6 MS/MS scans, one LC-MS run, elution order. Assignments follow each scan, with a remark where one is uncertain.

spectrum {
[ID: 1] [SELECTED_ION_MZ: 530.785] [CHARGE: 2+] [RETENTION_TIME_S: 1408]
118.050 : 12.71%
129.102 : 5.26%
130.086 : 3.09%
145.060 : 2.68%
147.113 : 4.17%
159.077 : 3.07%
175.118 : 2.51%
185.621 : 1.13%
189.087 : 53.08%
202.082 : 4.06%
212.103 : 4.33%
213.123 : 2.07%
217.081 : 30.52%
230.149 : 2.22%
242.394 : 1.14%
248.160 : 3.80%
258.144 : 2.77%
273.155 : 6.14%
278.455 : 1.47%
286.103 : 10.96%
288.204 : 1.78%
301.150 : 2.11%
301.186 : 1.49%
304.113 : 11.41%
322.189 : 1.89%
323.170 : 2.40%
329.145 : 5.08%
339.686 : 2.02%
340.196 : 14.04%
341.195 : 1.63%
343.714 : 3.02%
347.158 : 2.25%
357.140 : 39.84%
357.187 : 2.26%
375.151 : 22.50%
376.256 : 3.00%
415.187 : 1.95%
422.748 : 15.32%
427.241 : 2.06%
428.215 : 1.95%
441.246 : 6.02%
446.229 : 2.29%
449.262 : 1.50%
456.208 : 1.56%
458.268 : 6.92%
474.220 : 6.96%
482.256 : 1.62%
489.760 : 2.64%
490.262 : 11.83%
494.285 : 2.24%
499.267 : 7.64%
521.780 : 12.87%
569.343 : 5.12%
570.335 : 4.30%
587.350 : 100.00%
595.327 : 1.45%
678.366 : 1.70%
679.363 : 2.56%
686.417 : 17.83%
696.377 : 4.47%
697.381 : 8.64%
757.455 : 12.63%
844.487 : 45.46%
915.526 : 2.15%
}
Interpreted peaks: none
Leading candidate: unidentified

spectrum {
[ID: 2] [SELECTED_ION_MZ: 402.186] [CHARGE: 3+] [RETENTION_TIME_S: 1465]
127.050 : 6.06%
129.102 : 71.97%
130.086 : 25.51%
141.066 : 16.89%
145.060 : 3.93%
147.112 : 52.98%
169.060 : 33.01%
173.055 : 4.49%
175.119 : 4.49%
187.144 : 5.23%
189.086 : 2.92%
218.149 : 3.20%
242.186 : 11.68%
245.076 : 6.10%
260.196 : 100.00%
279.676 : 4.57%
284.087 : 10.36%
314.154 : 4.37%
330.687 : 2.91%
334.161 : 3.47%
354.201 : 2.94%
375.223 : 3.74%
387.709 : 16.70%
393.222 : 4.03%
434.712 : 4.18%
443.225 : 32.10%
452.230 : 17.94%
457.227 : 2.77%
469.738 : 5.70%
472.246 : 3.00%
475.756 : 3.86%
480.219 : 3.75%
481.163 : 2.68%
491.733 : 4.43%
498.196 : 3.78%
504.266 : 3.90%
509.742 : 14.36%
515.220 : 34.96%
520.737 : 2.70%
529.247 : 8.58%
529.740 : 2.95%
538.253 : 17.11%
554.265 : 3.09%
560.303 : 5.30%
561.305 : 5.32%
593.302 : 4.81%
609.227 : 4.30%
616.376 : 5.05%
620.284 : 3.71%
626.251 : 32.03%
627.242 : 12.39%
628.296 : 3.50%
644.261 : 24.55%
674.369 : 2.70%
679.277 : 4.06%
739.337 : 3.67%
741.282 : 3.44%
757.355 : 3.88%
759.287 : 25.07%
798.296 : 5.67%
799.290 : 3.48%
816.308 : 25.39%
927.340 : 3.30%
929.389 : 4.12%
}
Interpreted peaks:
147.112: y1
260.196: y2
375.223: y3
504.266: y4
330.687: y5(2+)
387.709: y6(2+)
452.230: y7(2+)
509.742: y8(2+)
538.253: y9(2+)
129.102: y1-18
130.086: y1-17
242.186: y2-18
443.225: y7-18(2+)
529.247: y9-18(2+)
529.740: y9-17(2+)
169.060: b2-18
284.087: b3-18
927.340: b8-18
145.060: int. GD-28
173.055: int. GD
245.076: int. DE
515.220: int. DENR
Leading candidate: EGDENREDIK
Reliability: 99%
Other contenders: none found
Theoretical neutral mass: 1203.5368 Da | Share of listed intensity explained: 63% | Source protein: NLPA lipoprotein (CLOSTASPAR_03653, C0D313)

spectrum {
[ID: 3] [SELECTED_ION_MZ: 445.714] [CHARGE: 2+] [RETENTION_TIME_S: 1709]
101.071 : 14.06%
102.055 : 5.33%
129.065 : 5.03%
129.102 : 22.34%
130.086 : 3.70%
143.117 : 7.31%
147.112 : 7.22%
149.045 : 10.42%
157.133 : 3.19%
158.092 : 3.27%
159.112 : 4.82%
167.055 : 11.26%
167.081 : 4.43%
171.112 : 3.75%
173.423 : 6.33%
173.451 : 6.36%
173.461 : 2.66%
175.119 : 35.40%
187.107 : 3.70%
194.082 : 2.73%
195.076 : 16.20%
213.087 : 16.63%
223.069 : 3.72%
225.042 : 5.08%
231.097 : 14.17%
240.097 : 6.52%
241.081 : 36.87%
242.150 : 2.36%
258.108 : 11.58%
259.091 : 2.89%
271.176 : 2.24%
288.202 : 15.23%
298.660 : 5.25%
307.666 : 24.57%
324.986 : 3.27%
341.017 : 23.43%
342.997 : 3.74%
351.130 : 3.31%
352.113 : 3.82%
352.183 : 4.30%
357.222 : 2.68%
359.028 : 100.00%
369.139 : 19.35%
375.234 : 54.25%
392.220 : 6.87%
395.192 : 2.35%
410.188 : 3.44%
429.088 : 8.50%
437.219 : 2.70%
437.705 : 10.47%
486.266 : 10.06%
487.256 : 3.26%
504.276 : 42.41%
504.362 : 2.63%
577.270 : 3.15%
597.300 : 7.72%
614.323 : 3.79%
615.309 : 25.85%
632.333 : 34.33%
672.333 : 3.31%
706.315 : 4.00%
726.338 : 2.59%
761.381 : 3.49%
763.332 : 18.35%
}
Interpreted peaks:
175.119: y1
288.202: y2
375.234: y3
504.276: y4
632.333: y5
761.381: y6
259.091: b2
158.092: y1-17
271.176: y2-17
357.222: y3-18
486.266: y4-18
614.323: y5-18
615.309: y5-17
307.666: y5-18(2+)
241.081: b2-18
369.139: b3-18
102.055: a1
231.097: a2
240.097: int. EQ-18
258.108: int. EQ
101.071: immonium Q
Leading candidate: EEQESIR
Reliability: 98%
Other contenders: none found
Theoretical neutral mass: 889.4141 Da | Share of listed intensity explained: 50% | Source protein: UPF0597 protein ABID13_002835 (ABID13_002835, A0A3E2VS49)

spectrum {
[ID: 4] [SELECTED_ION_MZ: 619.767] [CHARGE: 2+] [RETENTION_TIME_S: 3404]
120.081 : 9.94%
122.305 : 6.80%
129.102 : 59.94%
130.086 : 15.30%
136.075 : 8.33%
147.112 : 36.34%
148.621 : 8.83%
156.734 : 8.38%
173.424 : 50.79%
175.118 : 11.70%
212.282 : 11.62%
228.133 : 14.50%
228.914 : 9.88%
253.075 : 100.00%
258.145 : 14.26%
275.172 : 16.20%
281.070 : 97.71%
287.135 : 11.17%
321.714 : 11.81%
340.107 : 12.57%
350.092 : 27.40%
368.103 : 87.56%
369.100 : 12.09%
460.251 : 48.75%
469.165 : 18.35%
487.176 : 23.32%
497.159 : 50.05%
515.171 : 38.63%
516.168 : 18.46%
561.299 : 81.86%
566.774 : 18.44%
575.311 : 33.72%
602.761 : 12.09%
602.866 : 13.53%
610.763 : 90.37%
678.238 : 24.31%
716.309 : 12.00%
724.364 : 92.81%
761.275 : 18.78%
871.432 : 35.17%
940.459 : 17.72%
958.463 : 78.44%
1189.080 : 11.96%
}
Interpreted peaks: none
Leading candidate: none found

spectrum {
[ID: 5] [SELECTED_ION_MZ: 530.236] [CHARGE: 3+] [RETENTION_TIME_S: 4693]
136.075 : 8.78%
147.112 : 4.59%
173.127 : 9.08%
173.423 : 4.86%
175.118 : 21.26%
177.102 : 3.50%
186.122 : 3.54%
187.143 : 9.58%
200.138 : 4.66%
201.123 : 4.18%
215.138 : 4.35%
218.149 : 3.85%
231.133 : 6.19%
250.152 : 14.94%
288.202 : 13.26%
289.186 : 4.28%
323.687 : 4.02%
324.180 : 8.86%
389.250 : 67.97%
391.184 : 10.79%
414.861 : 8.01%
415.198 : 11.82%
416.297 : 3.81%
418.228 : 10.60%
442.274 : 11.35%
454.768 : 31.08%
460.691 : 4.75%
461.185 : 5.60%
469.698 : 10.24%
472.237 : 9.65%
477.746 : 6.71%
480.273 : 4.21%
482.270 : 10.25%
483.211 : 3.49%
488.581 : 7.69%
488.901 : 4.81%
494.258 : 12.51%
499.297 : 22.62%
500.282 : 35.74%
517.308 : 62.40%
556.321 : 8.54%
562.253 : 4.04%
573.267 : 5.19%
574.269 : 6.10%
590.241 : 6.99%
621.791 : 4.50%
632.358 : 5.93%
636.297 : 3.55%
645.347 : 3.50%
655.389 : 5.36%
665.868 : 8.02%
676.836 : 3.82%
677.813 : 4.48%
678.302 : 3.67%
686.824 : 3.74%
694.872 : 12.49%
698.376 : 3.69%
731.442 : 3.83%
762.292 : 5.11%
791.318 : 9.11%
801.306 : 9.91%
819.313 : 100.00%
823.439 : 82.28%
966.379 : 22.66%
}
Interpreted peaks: none
Leading candidate: none found

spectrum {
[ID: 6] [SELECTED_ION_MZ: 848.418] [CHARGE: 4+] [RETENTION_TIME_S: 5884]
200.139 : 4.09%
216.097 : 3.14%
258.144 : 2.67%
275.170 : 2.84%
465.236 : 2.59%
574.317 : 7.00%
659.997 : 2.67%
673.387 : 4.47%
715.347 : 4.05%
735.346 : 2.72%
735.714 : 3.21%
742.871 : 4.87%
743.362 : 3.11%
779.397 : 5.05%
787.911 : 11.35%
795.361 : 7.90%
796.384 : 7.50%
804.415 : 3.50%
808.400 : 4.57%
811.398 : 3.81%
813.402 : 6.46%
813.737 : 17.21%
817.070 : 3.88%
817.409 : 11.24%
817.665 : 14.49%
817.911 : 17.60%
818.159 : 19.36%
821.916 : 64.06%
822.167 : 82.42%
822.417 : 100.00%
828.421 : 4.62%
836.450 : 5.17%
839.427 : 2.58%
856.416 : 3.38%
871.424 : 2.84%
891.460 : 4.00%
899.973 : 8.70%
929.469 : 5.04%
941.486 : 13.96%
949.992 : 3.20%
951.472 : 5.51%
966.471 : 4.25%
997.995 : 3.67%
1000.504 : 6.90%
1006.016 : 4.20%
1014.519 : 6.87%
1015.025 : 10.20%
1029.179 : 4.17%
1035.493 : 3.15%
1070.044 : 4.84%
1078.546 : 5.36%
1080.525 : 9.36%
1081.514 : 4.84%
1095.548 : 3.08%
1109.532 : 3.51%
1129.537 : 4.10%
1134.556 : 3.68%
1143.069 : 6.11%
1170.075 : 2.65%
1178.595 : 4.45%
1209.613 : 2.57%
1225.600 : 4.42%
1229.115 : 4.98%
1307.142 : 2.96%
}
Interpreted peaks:
275.170: y2
574.317: y5
673.387: y6
836.450: y7
951.472: y8
1080.525: y9
787.911: y13(2+)
258.144: y2-17
779.397: y13-17(2+)
899.973: y15-17(2+)
Leading candidate: [Acetyl]-AKGNNETLTAEQEM[Oxidation]QLRQPIEDYVGEIQK
Reliability: 90%
Other contenders: none found
Theoretical neutral mass: 3389.6409 Da | Share of listed intensity explained: 10% | Source protein: Galactoside ABC transporter permease (WMQ36_28045, A0ABV1DEL7)

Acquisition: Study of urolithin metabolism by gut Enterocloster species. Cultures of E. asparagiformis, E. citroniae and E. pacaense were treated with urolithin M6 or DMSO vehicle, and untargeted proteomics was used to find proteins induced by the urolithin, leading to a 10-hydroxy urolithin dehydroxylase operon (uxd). Recorded for this sample: material: cell lysate; treatment: vehicle (DMSO); time: 4 h. Digestion enzyme: trypsin. What were the spectra measured on? Orbitrap Fusion.